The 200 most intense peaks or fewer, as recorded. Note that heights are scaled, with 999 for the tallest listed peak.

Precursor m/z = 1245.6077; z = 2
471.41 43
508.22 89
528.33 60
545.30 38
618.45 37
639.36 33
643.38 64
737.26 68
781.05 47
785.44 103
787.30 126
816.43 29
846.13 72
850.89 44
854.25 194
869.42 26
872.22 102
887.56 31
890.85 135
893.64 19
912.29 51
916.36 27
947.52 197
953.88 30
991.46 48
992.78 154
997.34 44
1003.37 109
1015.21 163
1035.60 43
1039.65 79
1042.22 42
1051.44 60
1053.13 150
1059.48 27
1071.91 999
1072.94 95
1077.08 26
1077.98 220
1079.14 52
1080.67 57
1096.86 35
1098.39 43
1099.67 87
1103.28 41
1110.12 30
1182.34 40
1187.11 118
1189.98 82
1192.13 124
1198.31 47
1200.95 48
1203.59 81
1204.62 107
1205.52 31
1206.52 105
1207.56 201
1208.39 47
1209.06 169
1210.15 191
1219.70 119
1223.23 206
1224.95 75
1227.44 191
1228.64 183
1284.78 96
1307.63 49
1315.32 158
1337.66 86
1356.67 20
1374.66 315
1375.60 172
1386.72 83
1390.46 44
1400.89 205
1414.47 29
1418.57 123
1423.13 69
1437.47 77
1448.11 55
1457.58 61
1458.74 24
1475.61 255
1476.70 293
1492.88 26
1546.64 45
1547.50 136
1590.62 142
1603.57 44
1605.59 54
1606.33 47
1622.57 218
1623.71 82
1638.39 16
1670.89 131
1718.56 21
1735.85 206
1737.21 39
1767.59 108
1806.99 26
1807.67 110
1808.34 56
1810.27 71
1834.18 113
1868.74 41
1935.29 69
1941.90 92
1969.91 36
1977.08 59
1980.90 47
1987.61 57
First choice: EVLVDQALM[Oxidation]TPAEENESNPLFK
Conf.: fairly high, 90%
Chemical formula: C108H172N26O39S
Monoisotopic mass: 2489.1996 Da
Intensity explained: 22%
Cleavages seen: 8 of 21
Protein: Phenylalanine ammonia-lyase (KP509_14G035200, A0A8T2T734)
Protein's organism: Ceratopteris richardii
Order taken from the database: E1-Q6, E13-S17, N18-K22
Explained peaks: a5 (528.33), y5 (618.45), y11^2 (639.36), b7-18 (737.26), y7-18 (816.43), b9-18 (997.34), y9-18 (1059.48), b10-18 (1098.39), b10-17 (1099.67), y10 (1206.52), b12 (1284.78), y12-18 (1356.67), y12 (1374.66), y12 isotope (1375.60), y13-18 (1457.58), y13 (1475.61), y13 isotope (1476.70), y14-17 (1605.59), y14 (1622.57), y14 isotope (1623.71), y15 (1735.85), y16 (1806.99), b18-17 (1969.91)

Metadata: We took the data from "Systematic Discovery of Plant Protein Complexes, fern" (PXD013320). The sample was taken from Ceratopteris richardii. Experimental condition: run type: fraction series; material: frond extract; extract: native extract, size exclusion chromatography. Proteolysis: trypsin. Spectrometer: Orbitrap Fusion. The fragment scans are low resolution (about ±0.5 m/z).